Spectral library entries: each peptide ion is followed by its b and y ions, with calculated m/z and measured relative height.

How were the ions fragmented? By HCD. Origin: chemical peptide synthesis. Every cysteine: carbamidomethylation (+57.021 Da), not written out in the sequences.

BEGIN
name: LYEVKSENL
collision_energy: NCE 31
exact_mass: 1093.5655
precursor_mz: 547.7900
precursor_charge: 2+
132.10=17[y1] 246.14=11[y2] 277.15=47[b2] 406.20=22[b3]
482.24=5[b8^2] 505.27=7[b4] 590.31=50[y5] 689.38=48[y6]
818.43=100[y7] 849.44=4[b7] 963.48=8[b8] 981.49=36[y8]
END

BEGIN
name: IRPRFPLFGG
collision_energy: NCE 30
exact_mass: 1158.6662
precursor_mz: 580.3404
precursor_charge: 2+
133.06=10[y2] 270.19=36[b2] 280.13=26[y3] 335.71=3[b5^2]
384.24=2[b6^2] 440.78=12[b7^2] 445.75=6[y8^2] 490.27=13[y5]
514.31=19[b8^2] 523.35=10[b4] 523.80=9[y9^2] 542.82=12[b9^2]
637.33=9[y6] 670.41=6[b5] 890.49=100[y8]
END

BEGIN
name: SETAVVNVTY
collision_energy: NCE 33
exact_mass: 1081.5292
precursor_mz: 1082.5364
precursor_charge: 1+
182.08=4[y1] 217.08=16[b2] 283.13=24[y2] 318.13=33[b3]
382.20=2[y3] 389.17=100[b4] 488.24=98[b5] 496.24=2[y4]
587.30=28[b6] 701.35=28[b7] 800.41=35[b8]
END

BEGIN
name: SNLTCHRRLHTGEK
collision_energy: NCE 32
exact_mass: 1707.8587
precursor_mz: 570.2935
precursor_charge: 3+
147.11=31[y1] 202.08=44[b2] 276.16=4[y2] 315.17=4[b3]
333.18=4[y3] 416.21=3[b4] 434.22=8[y4] 513.26=5[b8^2]
567.32=4[y9^2] 569.80=6[b9^2] 571.28=7[y5] 638.33=14[b10^2]
647.33=7[y10^2] 688.85=16[b11^2] 697.86=37[y11^2] 717.36=14[b12^2]
754.40=58[y12^2] 781.88=100[b13^2] 811.42=12[y13^2]
END

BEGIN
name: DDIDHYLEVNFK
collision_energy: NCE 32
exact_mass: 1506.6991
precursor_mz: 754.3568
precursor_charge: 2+
147.11=59[y1] 231.06=22[b2] 294.18=71[y2] 344.15=9[b3]
408.22=54[y3] 459.17=6[b4] 501.21=6[b8^2] 507.29=40[y4]
525.27=64[y8^2] 550.75=2[b9^2] 582.79=29[y9^2] 596.23=70[b5]
607.77=2[b10^2] 636.34=28[y5] 639.33=28[y10^2] 681.30=3[b11^2]
696.84=15[y11^2] 749.42=53[y6] 759.29=70[b6] 872.38=48[b7]
912.48=73[y7] 1001.42=100[b8] 1049.54=27[y8] 1100.49=49[b9]
1164.57=28[y9] 1214.53=43[b10] 1361.60=9[b11]
END

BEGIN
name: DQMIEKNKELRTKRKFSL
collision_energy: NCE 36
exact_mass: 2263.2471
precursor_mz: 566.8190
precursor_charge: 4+
132.10=12[y1] 219.13=6[y2] 244.09=80[b2] 375.13=9[b3]
383.58=7[y9^3] 469.29=2[y11^3] 494.30=4[y4] 507.31=6[y12^3]
518.32=9[y8^2] 550.01=29[y13^3] 574.87=57[y9^2] 593.02=29[y14^3]
630.71=60[y15^3] 639.39=26[y10^2] 674.39=100[y16^3] 693.36=9[b11^2]
703.44=27[y11^2] 760.46=55[y12^2] 824.50=54[y13^2] 879.54=4[y7]
889.03=80[y14^2] 945.57=16[y15^2]
END

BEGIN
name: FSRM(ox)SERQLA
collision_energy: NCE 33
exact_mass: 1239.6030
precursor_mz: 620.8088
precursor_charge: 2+
203.14=25[y2] 235.11=26[b2] 331.20=8[y3] 391.21=45[b3]
455.71=100[b7^2] 487.30=63[y4] 503.76=20[y8^2] 519.74=33[b8^2]
547.27=9[y9^2] 576.28=44[b9^2] 616.34=47[y5] 703.37=61[y6]
754.32=30[b6] 850.41=25[y7]
END

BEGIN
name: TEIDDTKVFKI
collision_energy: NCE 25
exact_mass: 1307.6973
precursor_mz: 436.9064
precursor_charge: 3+
132.10=9[y1] 231.10=48[b2] 260.20=10[y2] 317.72=3[y5^2]
344.18=2[b3] 368.24=33[y6^2] 407.27=7[y3] 425.76=9[y7^2]
459.21=1[b4] 483.27=37[y8^2] 506.33=13[y4] 539.81=100[y9^2]
574.24=4[b5] 589.31=1[b10^2] 604.33=20[y10^2] 634.43=4[y5]
735.48=6[y6] 850.50=9[y7] 902.45=1[b8] 965.53=22[y8]
END